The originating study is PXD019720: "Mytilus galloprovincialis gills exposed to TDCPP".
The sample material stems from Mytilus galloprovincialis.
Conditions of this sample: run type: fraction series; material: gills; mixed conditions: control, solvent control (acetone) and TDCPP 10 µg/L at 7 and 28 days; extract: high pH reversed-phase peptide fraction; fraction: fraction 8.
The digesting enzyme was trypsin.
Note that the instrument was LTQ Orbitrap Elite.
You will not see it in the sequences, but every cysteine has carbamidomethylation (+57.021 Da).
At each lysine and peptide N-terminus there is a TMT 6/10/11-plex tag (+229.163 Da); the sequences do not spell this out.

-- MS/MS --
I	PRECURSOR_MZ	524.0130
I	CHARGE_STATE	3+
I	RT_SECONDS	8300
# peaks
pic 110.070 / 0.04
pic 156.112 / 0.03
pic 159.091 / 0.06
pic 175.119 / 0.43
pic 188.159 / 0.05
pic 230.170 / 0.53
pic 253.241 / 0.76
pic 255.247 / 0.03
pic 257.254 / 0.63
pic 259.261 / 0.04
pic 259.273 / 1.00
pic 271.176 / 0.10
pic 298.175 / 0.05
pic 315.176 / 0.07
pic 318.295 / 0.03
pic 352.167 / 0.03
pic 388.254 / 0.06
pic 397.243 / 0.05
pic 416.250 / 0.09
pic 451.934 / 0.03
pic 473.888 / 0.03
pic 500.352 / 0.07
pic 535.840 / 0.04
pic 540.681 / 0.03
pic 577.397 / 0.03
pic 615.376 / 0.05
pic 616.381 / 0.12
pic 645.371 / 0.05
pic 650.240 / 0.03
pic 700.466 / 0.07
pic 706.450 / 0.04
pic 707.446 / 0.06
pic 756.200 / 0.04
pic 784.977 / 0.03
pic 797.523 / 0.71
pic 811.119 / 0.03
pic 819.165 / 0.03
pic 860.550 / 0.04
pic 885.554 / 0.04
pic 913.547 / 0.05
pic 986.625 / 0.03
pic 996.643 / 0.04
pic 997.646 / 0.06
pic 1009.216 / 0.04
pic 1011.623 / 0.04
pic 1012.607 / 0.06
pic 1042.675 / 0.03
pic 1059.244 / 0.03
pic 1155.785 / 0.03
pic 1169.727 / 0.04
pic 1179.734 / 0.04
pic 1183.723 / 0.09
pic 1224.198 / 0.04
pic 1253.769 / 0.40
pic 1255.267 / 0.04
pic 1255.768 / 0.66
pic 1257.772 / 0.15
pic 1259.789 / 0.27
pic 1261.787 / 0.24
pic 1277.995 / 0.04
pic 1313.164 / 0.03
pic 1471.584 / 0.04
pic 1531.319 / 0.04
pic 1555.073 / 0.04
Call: WKPSLVILR
How sure: 99%
Molecular formula: C70[13C]8H130N16[15N]2O15; Monoisotopic mass: 1569.0172 Da; Intensity explained: 28%; Cleavages seen: 6 of 8; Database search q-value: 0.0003; From protein: Arp2/3 complex 41 kDa subunit (MGAL_10B001412, A0A8B6FA18); Position in protein: 87-95; Precursor neutral mass: 1569.017 Da; Residues the ladder does not order: S4-L5
Fragment assignments:
m/z 175.119: y1
m/z 500.352: y4
m/z 700.466: y6
m/z 797.523: y7
m/z 416.250: b1
m/z 535.840: b5++
m/z 1169.727: b6
m/z 271.176: y2-NH3
m/z 388.254: a1
m/z 298.175: int(PSL)
m/z 397.243: int(PSLV)
m/z 159.091: Imm-W
m/z 230.170: whole tag